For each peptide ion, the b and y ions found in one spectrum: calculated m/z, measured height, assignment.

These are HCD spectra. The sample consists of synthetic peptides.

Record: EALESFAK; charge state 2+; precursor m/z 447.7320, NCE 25
[147.113,28] (y1)
[201.087,13] (b2)
[218.150,16] (y2)
[314.171,3] (b3)
[347.692,43] (y6^2)
[365.218,14] (y3)
[383.211,2] (y7^2)
[452.250,100] (y4)
[581.293,90] (y5)
[694.377,46] (y6)
[765.414,6] (y7)

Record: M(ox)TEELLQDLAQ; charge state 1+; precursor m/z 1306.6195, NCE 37
[147.076,12] (y1)
[218.114,9] (y2)
[249.090,95] (b2)
[331.198,1] (y3)
[378.133,50] (b3)
[507.176,100] (b4)
[620.260,27] (b5)
[733.344,5] (b6)
[976.429,2] (b8)

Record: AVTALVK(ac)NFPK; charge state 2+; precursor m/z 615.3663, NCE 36
[147.113,16] (y1)
[171.113,69] (b2)
[244.166,74] (y2)
[272.160,34] (b3)
[343.198,19] (b4)
[387.729,8] (y6^2)
[391.234,32] (y3)
[444.271,11] (y7^2)
[456.282,8] (b5)
[505.277,36] (y4)
[555.350,6] (b6)
[675.382,88] (y5)
[774.451,100] (y6)
[887.535,64] (y7)
[958.572,34] (y8)
[1059.620,39] (y9)

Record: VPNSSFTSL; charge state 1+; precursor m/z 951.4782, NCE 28
[197.128,15] (b2)
[219.134,4] (y2)
[311.171,28] (b3)
[320.182,7] (y3)
[398.203,36] (b4)
[485.235,39] (b5)
[554.282,2] (y5)
[632.304,63] (b6)
[641.314,7] (y6)
[733.352,53] (b7)
[755.357,9] (y7)
[820.384,28] (b8)
[852.410,100] (y8)

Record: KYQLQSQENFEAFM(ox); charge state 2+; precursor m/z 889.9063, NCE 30
[166.053,100] (y1)
[292.166,3] (b2)
[313.122,95] (y2)
[384.159,18] (y3)
[420.224,9] (b3)
[513.201,4] (y4)
[533.308,11] (b4)
[560.275,4] (b9^2)
[633.809,12] (b10^2)
[660.270,3] (y5)
[661.367,13] (b5)
[698.331,5] (b11^2)
[733.849,3] (b12^2)
[748.399,5] (b6)
[807.383,1] (b13^2)
[876.457,6] (b7)
[1005.500,10] (b8)
[1118.446,2] (y9)
[1119.543,12] (b9)
[1266.611,6] (b10)
[1395.654,7] (b11)
[1466.691,7] (b12)

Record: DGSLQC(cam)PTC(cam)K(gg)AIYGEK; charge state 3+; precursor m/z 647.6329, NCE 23
[147.113,19] (y1)
[173.056,11] (b2)
[260.088,30] (b3)
[333.177,10] (y3)
[373.172,14] (b4)
[461.753,8] (y7^2)
[496.240,14] (y4)
[501.230,15] (b5)
[541.769,16] (y8^2)
[609.324,21] (y5)
[640.819,69] (y10^2)
[680.361,14] (y6)
[720.834,100] (y11^2)
[784.863,66] (y12^2)
[841.405,59] (y13^2)
[884.921,37] (y14^2)

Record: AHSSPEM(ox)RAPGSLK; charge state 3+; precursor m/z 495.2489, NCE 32
[147.113,29] (y1)
[209.103,100] (b2)
[260.197,6] (y2)
[296.135,12] (b3)
[347.229,2] (y3)
[383.167,4] (b4)
[438.242,14] (y8^2)
[456.703,2] (b8^2)
[492.222,3] (b9^2)
[501.303,10] (y5)
[551.290,30] (y10^2)
[569.259,3] (b11^2)
[594.806,19] (y11^2)
[609.263,4] (b6)
[612.775,9] (b12^2)
[638.322,73] (y12^2)
[669.317,2] (b13^2)
[706.851,2] (y13^2)
[728.441,1] (y7)
[875.477,1] (y8)
[1101.572,5] (y10)